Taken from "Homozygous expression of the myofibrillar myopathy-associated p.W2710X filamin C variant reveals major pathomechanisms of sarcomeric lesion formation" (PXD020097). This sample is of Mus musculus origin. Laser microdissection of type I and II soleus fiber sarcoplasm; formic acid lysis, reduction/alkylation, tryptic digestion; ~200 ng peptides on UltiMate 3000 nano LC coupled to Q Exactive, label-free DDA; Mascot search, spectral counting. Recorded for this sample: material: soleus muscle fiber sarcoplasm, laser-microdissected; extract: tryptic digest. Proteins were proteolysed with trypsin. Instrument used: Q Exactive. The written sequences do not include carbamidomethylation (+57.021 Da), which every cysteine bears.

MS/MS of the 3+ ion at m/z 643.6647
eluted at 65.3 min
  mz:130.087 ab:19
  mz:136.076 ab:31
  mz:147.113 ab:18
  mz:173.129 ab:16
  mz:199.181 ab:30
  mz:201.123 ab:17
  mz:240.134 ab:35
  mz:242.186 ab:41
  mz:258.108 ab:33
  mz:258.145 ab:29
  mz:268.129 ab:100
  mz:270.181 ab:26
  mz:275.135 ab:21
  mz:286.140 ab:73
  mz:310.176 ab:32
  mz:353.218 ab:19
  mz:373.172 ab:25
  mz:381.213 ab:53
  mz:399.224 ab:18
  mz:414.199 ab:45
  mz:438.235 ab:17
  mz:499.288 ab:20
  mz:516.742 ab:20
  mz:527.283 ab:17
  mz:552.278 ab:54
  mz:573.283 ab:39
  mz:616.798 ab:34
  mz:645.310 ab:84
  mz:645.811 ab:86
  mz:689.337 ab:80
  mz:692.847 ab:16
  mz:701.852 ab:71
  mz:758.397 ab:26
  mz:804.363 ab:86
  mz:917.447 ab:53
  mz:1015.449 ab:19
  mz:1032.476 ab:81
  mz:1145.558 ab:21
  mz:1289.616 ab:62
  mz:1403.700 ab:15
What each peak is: 147.113 y(1) +K, 310.176 y(2) +Y, 438.235 y(3) +Q, 552.278 y(4) +N, 689.337 y(5) +H, 804.363 y(6) +D, 917.447 y(7) +I, 1032.476 y(8) +D, 516.742 y(8)^2, 1145.558 y(9) +L, 573.283 y(9)^2, 616.798 y(10)^2 +S, 1289.616 y(11) +G, 645.310 y(11)^2, 701.852 y(12)^2 +L, 758.397 y(13)^2 +L, 258.108 b(3) +GAE, 414.199 b(4) +K[+27.9949], 527.283 b(5) +L, 130.087 y(1)-NH3, 268.129 y(4)-NH3^2, 1015.449 y(8)-NH3, 692.847 y(12)-H2O^2, 499.288 a(5), 173.129 int. SL-CO, 201.123 int. SL, 240.134 int. LGS-H2O, 242.186 int. K[+27.9949]L-CO, 258.145 int. LGS, 270.181 int. K[+27.9949]L, 286.140 int. EK[+27.9949], 373.172 int. GSLD, 381.213 int. EK[+27.9949]L-H2O, 399.224 int. EK[+27.9949]L, 136.076 immonium Y, 645.811 y(11)^2 iso1
Likeliest peptide: GAEK[+27.9949]LLGSLDIDHNQYK
ID confidence: probable
PTMs: formylation on K4 | Formula: C84H133N23O29 | Matched intensity: 95% | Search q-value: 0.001 | Observed mass: 1927.972 Da